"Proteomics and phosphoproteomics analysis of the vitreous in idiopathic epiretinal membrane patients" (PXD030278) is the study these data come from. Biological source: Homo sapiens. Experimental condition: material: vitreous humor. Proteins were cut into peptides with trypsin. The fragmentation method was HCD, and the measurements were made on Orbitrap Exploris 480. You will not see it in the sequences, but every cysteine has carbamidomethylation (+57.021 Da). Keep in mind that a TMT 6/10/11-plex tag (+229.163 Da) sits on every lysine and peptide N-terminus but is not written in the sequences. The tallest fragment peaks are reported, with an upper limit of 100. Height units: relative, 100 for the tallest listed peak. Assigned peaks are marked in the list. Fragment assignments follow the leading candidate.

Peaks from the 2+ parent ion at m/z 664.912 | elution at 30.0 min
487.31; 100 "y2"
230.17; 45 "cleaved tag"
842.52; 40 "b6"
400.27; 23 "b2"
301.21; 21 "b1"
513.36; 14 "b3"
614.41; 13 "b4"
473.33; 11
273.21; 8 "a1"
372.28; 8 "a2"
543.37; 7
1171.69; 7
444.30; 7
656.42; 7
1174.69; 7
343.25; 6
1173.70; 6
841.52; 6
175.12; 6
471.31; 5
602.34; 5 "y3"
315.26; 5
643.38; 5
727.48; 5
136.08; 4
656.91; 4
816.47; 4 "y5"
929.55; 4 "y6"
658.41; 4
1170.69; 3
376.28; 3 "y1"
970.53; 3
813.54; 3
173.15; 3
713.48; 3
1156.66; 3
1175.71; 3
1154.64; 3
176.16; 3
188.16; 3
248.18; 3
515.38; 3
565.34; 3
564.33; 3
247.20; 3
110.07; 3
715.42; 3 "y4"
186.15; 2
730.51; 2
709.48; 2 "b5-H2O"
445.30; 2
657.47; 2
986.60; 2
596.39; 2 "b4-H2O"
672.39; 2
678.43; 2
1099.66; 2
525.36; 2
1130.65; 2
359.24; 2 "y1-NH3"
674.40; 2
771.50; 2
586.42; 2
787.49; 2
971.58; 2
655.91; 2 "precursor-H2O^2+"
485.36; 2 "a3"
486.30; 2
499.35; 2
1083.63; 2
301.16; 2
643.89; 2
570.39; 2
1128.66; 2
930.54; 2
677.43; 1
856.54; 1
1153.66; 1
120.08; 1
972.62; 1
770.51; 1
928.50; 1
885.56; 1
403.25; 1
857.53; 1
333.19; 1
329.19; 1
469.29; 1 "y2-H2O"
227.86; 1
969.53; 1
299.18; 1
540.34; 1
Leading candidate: AVLTIDE(-18.01)K
Probability: 90%
Runners-up: none found
Formula: C55[13C]8H107N11[15N]2O17; Monoisotopic mass: 1327.8117 Da; Intensity explained: 58%; Measured neutral mass: 1327.809 Da; Residues whose order the peaks leave open: none